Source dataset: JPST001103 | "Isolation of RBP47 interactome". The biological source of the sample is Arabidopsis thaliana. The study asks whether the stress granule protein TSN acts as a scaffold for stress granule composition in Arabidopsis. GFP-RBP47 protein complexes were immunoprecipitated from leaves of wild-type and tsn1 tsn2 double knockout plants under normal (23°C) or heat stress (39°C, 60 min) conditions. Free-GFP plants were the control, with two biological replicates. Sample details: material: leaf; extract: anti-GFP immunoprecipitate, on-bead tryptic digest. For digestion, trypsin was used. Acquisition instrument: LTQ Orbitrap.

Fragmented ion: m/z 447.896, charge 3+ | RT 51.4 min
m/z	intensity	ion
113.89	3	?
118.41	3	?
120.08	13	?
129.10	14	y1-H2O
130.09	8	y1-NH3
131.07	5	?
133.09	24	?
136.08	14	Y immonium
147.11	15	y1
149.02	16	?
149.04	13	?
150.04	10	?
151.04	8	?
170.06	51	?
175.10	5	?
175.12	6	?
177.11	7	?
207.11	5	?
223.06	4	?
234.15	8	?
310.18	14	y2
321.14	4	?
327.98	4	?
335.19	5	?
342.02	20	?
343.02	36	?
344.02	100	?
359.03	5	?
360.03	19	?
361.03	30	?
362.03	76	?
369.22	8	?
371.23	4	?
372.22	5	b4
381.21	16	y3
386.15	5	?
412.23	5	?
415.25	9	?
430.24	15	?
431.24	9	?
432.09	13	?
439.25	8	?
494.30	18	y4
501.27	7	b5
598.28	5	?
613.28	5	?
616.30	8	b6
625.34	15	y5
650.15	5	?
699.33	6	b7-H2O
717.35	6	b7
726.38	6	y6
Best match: KTAAEDTMLAYK 70%; or KTAAEDTMIAYK 30%